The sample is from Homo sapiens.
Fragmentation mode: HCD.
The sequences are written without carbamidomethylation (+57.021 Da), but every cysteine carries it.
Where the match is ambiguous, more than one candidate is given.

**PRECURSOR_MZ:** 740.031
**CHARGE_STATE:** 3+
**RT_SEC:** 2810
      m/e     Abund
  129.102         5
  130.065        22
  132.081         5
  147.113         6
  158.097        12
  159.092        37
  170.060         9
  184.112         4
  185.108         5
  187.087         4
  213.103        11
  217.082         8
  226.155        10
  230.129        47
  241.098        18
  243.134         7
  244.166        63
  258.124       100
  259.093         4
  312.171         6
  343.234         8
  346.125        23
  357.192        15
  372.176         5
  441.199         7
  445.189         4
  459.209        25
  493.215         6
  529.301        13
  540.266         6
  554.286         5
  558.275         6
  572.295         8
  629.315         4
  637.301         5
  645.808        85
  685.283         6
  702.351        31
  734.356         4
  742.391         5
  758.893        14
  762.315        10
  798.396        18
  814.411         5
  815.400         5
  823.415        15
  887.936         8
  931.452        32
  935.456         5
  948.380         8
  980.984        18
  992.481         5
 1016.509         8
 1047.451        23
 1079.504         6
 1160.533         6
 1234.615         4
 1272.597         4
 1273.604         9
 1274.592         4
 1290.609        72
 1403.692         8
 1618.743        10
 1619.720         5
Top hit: WAVSEELLPNSGHGPDGEVPK
Assignment confidence: 0.99
Next best: none
Modified residues: none
Formula: C98H148N26O33
Taxon: Homo sapiens
Order taken from the database: P9-N10, G14-D16, G17-E18
Identified fragments:
mz,ion
147.113,y1
244.166,y2
343.234,y3
529.301,y5
798.396,y8
935.456,y9
992.481,y10
1079.504,y11
540.266,y11++
1290.609,y13
645.808,y13++
1403.692,y14
702.351,y14++
758.893,y15++
823.415,y16++
887.936,y17++
931.452,y18++
980.984,y19++
1016.509,y20++
258.124,b2
357.192,b3
815.400,b7
129.102,y1-H2O
226.155,y2-H2O
1272.597,y13-H2O
637.301,y13-NH3++
814.411,y16-H2O++
230.129,a2
734.356,parent-NH3+++
217.082,internal SE
243.134,internal EL
259.093,internal EE
346.125,internal SEE
372.176,internal EEL
459.209,internal SEEL
493.215,internal PNSGH
159.092,imm(W)